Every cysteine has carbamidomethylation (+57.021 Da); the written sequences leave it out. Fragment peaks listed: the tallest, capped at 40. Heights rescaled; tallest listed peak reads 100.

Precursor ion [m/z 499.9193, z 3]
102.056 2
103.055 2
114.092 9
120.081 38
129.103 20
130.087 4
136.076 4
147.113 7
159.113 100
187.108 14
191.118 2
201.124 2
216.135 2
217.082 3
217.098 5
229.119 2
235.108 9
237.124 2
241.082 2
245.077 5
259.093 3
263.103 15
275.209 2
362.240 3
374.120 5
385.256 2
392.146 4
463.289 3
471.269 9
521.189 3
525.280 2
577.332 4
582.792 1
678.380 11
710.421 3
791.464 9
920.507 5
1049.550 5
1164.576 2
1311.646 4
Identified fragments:
147.113,y1 +K
275.209,y2 +K
362.240,y3 +S
463.289,y4 +T
577.332,y5 +N
678.380,y6 +T
791.464,y7 +L
920.507,y8 +E
1049.550,y9 +E
525.280,y9^2
1164.576,y10 +D
582.792,y10^2
1311.646,y11 +F
187.108,b2 +SV
129.103,y1-H2O
130.087,y1-NH3
159.113,a2
216.135,int SK
217.082,int DE-CO
235.108,int FD-CO
241.082,int EE-H2O
245.077,int DE
259.093,int EE
263.103,int FD
374.120,int DEE
392.146,int FDE
521.189,int FDEE
102.056,imm. E
120.081,imm. F
Call: SVFDEELTNTSKK (very strong)
Modified residues: none | Molecular formula: C64H104N16O25 | Theoretical neutral mass: 1496.7359 Da | Explained intensity: 88% | Bonds covered: 11 of 12 | Protein: Probable ATP-dependent RNA helicase DDX27 (Ddx27, Q921N6) | Residues: 711-723 | Precursor neutral mass: 1496.736 Da | Order not fixed by the main ion series: S1-V2

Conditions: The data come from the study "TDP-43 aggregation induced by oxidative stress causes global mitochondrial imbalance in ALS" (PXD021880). This one is from Mus musculus. For digestion, trypsin was used. MS used: Q Exactive HF. Multiply charged fragments may be listed at their singly charged m/z, since the data were charge-deconvoluted.